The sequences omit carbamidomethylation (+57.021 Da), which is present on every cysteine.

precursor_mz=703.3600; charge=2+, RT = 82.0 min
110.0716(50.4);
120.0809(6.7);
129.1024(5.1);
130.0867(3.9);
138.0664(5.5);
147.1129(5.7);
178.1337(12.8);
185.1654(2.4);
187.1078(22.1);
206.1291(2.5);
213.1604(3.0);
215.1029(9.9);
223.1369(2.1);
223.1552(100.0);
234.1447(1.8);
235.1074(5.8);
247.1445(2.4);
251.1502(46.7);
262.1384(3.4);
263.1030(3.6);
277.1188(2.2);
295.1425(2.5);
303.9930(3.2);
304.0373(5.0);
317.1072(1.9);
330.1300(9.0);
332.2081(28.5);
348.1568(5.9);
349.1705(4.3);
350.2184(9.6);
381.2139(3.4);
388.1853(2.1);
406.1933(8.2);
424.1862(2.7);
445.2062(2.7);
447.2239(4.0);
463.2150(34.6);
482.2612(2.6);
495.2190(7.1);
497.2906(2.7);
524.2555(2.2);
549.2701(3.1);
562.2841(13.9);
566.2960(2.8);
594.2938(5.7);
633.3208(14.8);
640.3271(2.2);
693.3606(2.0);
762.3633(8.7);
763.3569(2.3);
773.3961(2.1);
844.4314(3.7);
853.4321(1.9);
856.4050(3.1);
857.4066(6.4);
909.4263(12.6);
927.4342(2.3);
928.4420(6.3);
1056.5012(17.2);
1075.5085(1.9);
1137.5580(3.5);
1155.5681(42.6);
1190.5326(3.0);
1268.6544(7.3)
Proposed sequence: HIVFFEAVGGSDK - almost certain
PTMs: none
Calculated mass: 1404.7038 Da
Precursor mass error: +1.2 ppm
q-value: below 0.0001
Measured neutral mass: 1404.705 Da
Residues the ladder does not order: none
Interpreted peaks: 110.0716: imm H | 120.0809: imm F | 129.1024: y1-18 | 130.0867: y1-17 | 147.1129: y1 | 185.1654: internal-IV-28 | 213.1604: internal-IV | 223.1552: a2 | 247.1445: internal-VF | 251.1502: b2 | 262.1384: y2 | 277.1188: internal-FE | 295.1425: internal-FF | 317.1072: internal-GGSD | 332.2081: b3-18 | 348.1568: internal-FEA | 349.1705: y3 | 350.2184: b3 | 388.1853: y4-18 | 406.1933: y4 | 424.1862: internal-FFE | 445.2062: y5-18 | 447.2239: internal-FEAV | 463.2150: y5 | 497.2906: b4 | 562.2841: y6 | 633.3208: y7 | 762.3633: y8 | 773.3961: b6 | 844.4314: b7 | 909.4263: y9 | 1056.5012: y10 | 1137.5580: y11-18 | 1155.5681: y11 | 1268.6544: y12

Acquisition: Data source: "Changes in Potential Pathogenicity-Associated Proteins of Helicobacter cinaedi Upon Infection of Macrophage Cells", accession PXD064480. Biological source: Helicobacter cinaedi CCUG 18818 = ATCC BAA-847. Conditions of this sample: strain: ATCC BAA-847. enzyme=trypsin. MS instrument: Q Exactive HF.